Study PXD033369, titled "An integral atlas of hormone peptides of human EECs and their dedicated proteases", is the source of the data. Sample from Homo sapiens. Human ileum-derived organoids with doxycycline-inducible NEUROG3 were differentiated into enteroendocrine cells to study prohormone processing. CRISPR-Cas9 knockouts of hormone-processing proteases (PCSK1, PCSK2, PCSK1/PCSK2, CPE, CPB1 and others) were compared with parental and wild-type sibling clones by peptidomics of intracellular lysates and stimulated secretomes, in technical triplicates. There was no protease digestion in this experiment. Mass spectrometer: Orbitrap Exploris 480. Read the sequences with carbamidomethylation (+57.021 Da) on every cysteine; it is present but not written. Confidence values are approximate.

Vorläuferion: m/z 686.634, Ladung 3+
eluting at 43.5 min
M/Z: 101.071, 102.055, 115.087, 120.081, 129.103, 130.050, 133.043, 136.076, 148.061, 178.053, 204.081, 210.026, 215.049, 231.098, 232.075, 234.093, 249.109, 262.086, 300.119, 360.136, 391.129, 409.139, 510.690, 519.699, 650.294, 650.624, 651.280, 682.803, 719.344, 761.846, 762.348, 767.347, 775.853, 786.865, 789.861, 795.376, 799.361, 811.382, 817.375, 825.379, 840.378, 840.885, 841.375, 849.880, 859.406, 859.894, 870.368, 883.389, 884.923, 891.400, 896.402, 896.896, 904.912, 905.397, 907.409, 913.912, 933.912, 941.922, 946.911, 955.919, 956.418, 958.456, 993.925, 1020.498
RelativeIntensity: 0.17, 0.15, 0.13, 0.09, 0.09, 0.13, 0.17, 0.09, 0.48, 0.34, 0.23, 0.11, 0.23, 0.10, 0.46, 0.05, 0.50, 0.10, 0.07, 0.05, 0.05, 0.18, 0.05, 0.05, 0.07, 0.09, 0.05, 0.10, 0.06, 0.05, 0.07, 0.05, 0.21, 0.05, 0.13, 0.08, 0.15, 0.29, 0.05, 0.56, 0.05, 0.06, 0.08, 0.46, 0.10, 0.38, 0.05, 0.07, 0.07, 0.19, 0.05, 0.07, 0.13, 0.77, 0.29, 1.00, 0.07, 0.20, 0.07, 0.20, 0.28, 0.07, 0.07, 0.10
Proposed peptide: ACQTCRCTLGRWVCTE - almost certain
Mods: only the fixed ones; Calculated mass: 2056.8700 Da; Source protein: Mucin-6 (MUC6, Q6W4X9); Location: 375-390; Measured neutral mass: 2056.880 Da; Residues whose order the peaks leave open: R6-T8, G10-R11
Matched peaks: 101.071 Imm-Q, 102.055 Imm-E, 130.050 y1-H2O, 133.043 Imm-C(cam), 148.061 y1, 204.081 a2, 231.098 y2-H2O, 232.075 b2, 234.093 int. TC-CO, 249.109 y2, 262.086 int. TC, 360.136 b3, 391.129 y3-H2O, 409.139 y3, 510.690 b8-H2O²⁺, 519.699 b8²⁺, 682.803 b11²⁺, 719.344 y11²⁺, 775.853 b12²⁺, 799.361 y12²⁺, 825.379 b13²⁺, 840.885 y13-H2O²⁺, 841.375 y13-NH3²⁺, 849.880 y13²⁺, 904.912 y14-H2O²⁺, 905.397 b14²⁺, 907.409 y7, 913.912 y14²⁺, 946.911 b15-H2O²⁺, 955.919 b15²⁺, 956.418 b15²⁺ isotope, 993.925 y15²⁺, 1020.498 y8